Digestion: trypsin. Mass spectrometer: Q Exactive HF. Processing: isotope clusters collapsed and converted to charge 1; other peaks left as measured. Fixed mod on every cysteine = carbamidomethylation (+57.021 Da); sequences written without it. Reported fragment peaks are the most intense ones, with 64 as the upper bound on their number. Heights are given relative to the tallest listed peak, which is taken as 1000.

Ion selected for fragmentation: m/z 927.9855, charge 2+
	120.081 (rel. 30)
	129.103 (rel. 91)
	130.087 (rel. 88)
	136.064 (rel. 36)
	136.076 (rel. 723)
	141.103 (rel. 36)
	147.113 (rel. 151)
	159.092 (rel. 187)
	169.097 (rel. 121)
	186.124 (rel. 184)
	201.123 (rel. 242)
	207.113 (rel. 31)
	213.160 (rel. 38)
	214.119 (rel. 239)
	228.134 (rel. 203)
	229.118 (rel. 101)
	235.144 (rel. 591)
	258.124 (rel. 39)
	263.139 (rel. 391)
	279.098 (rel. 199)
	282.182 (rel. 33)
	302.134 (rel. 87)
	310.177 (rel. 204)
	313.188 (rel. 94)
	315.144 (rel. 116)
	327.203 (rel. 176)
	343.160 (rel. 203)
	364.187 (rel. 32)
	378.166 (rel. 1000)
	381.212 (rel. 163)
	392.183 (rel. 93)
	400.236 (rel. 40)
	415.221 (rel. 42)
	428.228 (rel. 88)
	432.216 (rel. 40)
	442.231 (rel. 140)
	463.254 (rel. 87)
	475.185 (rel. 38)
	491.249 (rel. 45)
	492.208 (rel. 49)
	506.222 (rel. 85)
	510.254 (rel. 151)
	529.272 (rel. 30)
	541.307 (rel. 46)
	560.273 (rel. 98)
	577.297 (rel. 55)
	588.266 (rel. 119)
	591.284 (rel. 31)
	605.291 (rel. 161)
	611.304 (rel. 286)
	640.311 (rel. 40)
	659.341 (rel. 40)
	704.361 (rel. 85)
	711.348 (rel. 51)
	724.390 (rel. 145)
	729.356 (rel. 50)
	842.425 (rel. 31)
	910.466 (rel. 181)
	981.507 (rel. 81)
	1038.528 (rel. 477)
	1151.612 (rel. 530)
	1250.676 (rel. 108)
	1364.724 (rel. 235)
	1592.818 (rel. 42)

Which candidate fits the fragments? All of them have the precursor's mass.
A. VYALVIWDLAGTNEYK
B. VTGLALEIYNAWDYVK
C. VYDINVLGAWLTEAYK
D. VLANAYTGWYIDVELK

Result: C, VYDINVLGAWLTEAYK.

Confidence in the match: 0.99
Matched peaks: y1 at 147.11 | y2 at 310.18 | y3 at 381.21 | y4 at 510.25 | y5 at 611.30 | y6 at 724.39 | y7 at 910.47 | y8 at 981.51 | y9 at 1038.53 | y10 at 1151.61 | y11 at 1250.68 | y12 at 1364.72 | y14 at 1592.82 | b2 at 263.14 | b3 at 378.17 | b4 at 491.25 | b5 at 605.29 | b6 at 704.36 | y1-H2O at 129.10 | y1-NH3 at 130.09 | y3-NH3 at 364.19 | b5-NH3 at 588.27 | a2 at 235.14 | a4 at 463.25 | a5 at 577.30 | int NV-CO at 186.12 | int DI-CO at 201.12 | int VL at 213.16 | int NV at 214.12 | int IN at 228.13 | int DI at 229.12 | int AW at 258.12 | int YD at 279.10 | int TEA at 302.13 | int GAW at 315.14 | int INV at 327.20 | int DIN at 343.16 | int YDI at 392.18 | int LTEA at 415.22 | int LGAW at 428.23 | int DINV at 442.23 | int YDIN at 506.22 | immonium Y at 136.08 | immonium W at 159.09